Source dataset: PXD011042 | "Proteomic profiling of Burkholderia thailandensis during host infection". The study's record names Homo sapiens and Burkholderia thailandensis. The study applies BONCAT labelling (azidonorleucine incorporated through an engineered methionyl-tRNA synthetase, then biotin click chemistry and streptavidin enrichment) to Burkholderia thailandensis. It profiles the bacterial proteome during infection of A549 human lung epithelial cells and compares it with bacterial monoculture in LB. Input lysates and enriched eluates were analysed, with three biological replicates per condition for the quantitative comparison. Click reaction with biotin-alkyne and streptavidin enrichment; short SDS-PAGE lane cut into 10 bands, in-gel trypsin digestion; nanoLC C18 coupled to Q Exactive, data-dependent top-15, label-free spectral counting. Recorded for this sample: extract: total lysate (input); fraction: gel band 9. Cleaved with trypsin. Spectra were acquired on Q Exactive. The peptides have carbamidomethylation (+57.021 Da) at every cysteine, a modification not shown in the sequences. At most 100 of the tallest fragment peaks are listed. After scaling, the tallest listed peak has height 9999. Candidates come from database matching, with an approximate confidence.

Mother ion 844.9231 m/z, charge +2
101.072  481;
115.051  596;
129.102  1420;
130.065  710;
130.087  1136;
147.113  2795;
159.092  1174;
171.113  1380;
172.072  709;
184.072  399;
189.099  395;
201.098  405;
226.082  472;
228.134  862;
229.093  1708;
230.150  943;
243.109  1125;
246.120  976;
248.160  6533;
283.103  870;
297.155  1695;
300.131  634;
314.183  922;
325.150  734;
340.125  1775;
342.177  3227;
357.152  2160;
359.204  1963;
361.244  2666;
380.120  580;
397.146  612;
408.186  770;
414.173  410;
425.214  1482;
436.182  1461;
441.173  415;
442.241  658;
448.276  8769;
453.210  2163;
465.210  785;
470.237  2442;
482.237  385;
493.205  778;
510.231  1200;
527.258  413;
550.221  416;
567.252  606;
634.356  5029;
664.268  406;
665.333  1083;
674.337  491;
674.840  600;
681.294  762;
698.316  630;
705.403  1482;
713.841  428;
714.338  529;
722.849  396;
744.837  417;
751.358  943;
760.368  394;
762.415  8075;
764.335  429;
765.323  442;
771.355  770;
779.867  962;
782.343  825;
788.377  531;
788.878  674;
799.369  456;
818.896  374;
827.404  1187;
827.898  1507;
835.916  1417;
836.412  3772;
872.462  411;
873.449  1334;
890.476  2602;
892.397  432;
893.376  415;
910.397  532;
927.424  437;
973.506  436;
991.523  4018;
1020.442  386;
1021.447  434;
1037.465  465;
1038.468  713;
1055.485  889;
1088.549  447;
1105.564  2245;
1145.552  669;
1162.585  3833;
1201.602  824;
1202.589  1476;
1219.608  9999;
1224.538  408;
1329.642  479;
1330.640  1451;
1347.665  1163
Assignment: IGGNQGGNTQGAWSLTK 99%
Molecular formula: C71H113N23O25; Calculated mass: 1687.8278 Da; Precursor error: +2.3 ppm; Matched intensity: 79%; Backbone bonds with an ion: 15 of 16; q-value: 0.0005; Species: Burkholderia thailandensis; Observed mass: 1687.832 Da
Peak assignments: 101.072 is Q immonium | 115.051 is internal-GG | 129.102 is y1-H2O | 130.087 is y1-NH3 | 147.113 is y1 | 159.092 is W immonium | 171.113 is b2 | 172.072 is internal-GN | 228.134 is b3 | 229.093 is internal-GGN | 230.150 is y2-H2O | 243.109 is internal-NQ | 248.160 is y2 | 300.131 is internal-GNQ | 314.183 is a4 | 325.150 is b4-NH3 | 342.177 is b4 | 357.152 is internal-GGNQ | 361.244 is y3 | 442.241 is a5 | 448.276 is y4 | 453.210 is b5-NH3 | 470.237 is b5 | 510.231 is b6-NH3 | 527.258 is b6 | 567.252 is b7-NH3 | 634.356 is y5 | 665.333 is y13-H2O²⁺ | 674.337 is y13²⁺ | 674.840 is y13²⁺ 13C | 681.294 is b8-NH3 | 698.316 is b8 | 722.849 is y14-NH3²⁺ | 751.358 is y15-NH3²⁺ | 762.415 is y7 | 779.867 is y16-NH3²⁺ | 782.343 is b9-NH3 | 788.377 is y16²⁺ | 788.878 is y16²⁺ 13C | 799.369 is b9 | 835.916 is p-H2O²⁺ | 836.412 is p-NH3²⁺ | 872.462 is y8-H2O | 873.449 is y8-NH3 | 890.476 is y8 | 910.397 is b10-NH3 | 927.424 is b10 | 973.506 is y9-H2O | 991.523 is y9 | 1038.468 is b12-NH3 | 1055.485 is b12 | 1105.564 is y10 | 1145.552 is y11-NH3 | 1162.585 is y11 | 1201.602 is y12-H2O | 1202.589 is y12-NH3 | 1219.608 is y12 | 1224.538 is b13-NH3 | 1330.640 is y13-NH3 | 1347.665 is y13